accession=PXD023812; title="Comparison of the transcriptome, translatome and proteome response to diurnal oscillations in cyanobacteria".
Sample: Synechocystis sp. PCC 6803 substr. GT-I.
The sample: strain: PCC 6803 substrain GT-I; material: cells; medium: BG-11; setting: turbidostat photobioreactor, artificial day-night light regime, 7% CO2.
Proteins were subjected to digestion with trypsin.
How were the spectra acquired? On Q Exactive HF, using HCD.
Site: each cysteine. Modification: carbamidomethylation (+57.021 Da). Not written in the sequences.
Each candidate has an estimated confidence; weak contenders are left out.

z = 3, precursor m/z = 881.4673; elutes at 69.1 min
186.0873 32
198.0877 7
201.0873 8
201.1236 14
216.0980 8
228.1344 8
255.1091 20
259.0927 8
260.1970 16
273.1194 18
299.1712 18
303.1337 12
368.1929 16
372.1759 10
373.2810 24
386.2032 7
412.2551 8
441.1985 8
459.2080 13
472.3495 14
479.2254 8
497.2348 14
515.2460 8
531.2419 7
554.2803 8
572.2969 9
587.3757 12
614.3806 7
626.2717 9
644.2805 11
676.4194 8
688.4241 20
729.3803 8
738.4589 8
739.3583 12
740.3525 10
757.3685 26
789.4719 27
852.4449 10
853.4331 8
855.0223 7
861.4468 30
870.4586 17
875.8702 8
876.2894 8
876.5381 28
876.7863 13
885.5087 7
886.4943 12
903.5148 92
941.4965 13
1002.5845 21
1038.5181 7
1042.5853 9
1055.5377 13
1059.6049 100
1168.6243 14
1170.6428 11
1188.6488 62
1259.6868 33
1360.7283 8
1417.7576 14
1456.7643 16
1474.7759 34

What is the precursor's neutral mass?
Mass (neutral) 2641.380 Da, computed as (m/z − 1.00728) × 3.

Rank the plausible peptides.
GQSLEEILANLGGTAEGVNTTDVLIK
Match confidence: 0.99

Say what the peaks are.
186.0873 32 b2
198.0877 7 int QS-H2O
201.0873 8 int AE
201.1236 14 int SL
216.0980 8 int QS
228.1344 8 int NL
255.1091 20 b3-H2O
259.0927 8 int EE
260.1970 16 y2
273.1194 18 b3
299.1712 18 int LAN
303.1337 12 ?
368.1929 16 b4-H2O
372.1759 10 int LEE
373.2810 24 y3
386.2032 7 b4
412.2551 8 int ILAN
441.1985 8 ?
459.2080 13 int SLEE
472.3495 14 y4
479.2254 8 ?
497.2348 14 b5-H2O
515.2460 8 b5
531.2419 7 ?
554.2803 8 ?
572.2969 9 ?
587.3757 12 y5
614.3806 7 ?
626.2717 9 b6-H2O
644.2805 11 ?
676.4194 8 ?
688.4241 20 y6
729.3803 8 y15-NH3 2+
738.4589 8 ?
739.3583 12 b7-H2O
740.3525 10 b7-NH3
757.3685 26 b7
789.4719 27 y7
852.4449 10 b8-H2O
853.4331 8 b8-NH3
855.0223 7 ?
861.4468 30 ?
870.4586 17 b8
875.8702 8 ?
876.2894 8 ?
876.5381 28 ?
876.7863 13 ?
885.5087 7 y8-H2O
886.4943 12 y8-NH3
903.5148 92 y8
941.4965 13 b9
1002.5845 21 y9
1038.5181 7 b10-NH3
1042.5853 9 y10-NH3
1055.5377 13 b10
1059.6049 100 y10
1168.6243 14 b11
1170.6428 11 y11-H2O
1188.6488 62 y11
1259.6868 33 y12
1360.7283 8 y13
1417.7576 14 y14
1456.7643 16 y15-H2O
1474.7759 34 y15

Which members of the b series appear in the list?
b2, b3, b4, b5, b7, b8, b9, b10 and b11.

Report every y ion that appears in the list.
y2, y3, y4, y5, y6, y7, y8, y9, y10, y11, y12, y13, y14 and y15.